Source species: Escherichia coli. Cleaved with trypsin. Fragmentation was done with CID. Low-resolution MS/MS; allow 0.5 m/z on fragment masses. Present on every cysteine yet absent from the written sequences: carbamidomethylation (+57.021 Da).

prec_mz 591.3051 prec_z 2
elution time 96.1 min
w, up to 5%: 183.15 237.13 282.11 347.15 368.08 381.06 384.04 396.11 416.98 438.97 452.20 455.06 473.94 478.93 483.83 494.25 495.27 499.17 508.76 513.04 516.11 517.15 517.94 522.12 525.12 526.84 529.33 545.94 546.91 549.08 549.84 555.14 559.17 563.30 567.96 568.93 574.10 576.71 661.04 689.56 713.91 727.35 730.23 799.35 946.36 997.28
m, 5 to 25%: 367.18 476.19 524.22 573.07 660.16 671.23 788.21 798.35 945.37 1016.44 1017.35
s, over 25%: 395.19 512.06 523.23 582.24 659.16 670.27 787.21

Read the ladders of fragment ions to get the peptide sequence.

In neutral form, the 2+ precursor at m/z 591.3051 has a mass of 1180.596 Da.

In the y series, reading runs from the C-terminus and begins at water plus a proton (19.018):
y2 237.13: +218.11 = a gap (could be A + F, or A + M(+15.99), or M + S, in either order)
y3 384.04: +146.91 = tentatively F, or M(+15.99)
y4 455.06: +71.02 = A
y5 512.06: +57.00 = G
y6 659.16: +147.10 = F
y7 730.23: +71.07 = A
y8 787.21: +56.98 = G
Delta (MH+ - last y): 394.39 = residues left unassigned

Start at 1.007 (a proton) and follow the b series from the N-terminus:
b? 282.11: +281.10 = residues left unassigned
b? 395.19: +113.08 = L/I
b? 452.20: +57.01 = G
b? 523.23: +71.03 = A
b? 670.27: +147.04 = F
b? 727.35: +57.08 = G
b? 798.35: +71.00 = A
b? 945.37: +147.02 = tentatively F, or M(+15.99)
b? 1016.44: +71.07 = A
Spacing between the final b ion and MH+ minus water: 147.15 = F

Together the steps give [gap 281.10]LGAFGA[gap 147.02]AF, with each open stretch written as its mass. I and L are not distinguished.

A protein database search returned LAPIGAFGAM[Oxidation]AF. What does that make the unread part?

281.10 Da is LAP, whose residues add up to 281.174.
147.02 Da is M[Oxidation], whose residues add up to 147.035.
Peptide mass: 1180.595 Da (calculated).

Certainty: 99%
Explained peaks: 237.13: y2; 282.11: b3; 367.18: a4; 384.04: y3; 395.19: b4; 396.11: b4 isotope; 452.20: b5; 455.06: y4; 512.06: y5; 513.04: y5 isotope; 523.23: b6; 524.22: b6 isotope; 582.24: precursor-H2O++; 659.16: y6; 660.16: y6 isotope; 670.27: b7; 671.23: b7 isotope; 727.35: b8; 730.23: y7; 787.21: y8; 788.21: y8 isotope; 798.35: b9; 799.35: b9 isotope; 945.37: b10; 946.36: b10 isotope; 1016.44: b11; 1017.35: b11 isotope